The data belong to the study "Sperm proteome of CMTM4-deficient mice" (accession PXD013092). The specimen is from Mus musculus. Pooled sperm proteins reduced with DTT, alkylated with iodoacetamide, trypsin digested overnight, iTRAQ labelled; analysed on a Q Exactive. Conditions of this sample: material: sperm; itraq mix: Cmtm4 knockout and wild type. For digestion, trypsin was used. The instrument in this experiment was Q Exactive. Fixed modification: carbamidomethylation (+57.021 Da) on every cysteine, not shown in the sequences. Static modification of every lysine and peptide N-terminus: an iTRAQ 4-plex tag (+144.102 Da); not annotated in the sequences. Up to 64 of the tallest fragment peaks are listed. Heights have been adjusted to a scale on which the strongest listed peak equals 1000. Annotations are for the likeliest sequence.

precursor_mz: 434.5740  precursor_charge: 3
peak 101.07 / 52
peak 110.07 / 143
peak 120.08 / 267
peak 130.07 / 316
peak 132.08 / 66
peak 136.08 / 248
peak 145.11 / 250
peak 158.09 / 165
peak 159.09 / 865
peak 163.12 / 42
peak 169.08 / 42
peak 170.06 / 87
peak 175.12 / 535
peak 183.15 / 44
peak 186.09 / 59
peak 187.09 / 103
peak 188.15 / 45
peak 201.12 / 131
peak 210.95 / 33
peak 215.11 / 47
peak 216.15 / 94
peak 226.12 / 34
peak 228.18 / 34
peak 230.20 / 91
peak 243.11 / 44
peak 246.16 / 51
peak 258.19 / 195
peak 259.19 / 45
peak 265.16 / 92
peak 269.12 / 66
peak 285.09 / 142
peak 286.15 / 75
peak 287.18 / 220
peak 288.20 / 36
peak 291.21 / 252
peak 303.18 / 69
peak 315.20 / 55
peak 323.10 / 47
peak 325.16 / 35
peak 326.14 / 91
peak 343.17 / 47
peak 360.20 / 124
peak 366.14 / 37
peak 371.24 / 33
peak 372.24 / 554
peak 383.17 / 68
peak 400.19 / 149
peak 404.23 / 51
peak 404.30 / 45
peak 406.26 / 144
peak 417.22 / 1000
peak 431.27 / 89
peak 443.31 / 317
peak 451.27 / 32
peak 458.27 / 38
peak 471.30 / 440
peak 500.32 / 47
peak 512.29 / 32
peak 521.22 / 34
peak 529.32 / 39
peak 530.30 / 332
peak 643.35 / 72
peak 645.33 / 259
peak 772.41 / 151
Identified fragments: y1 +R 175.12 | y2 +Q 303.18 | y3 +G 360.20 | y4 +G 417.22 | y5 +I 530.30 | y6 +D 645.33 | b1 +L 258.19 | b2 +N 372.24 | b3 +V 471.30 | b5 +WD 772.41 | y1-NH3 158.09 | y2-NH3 286.15 | y3-NH3 343.17 | y4-NH3 400.19 | a1 230.20 | a3 443.31 | int(GQ) 186.09 | int(GGQ) 243.11 | Imm-Q 101.07 | Imm-W 159.09 | tag ion 145.11
Call: LNVWDIGGQR - 99%
Modified residues: only the fixed ones | Molecular formula: C55[13C]3H92N17[15N]O16 | Monoisotopic mass: 1300.7010 Da | Bonds covered: 9 of 9 | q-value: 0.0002 | Protein's organism: Mus musculus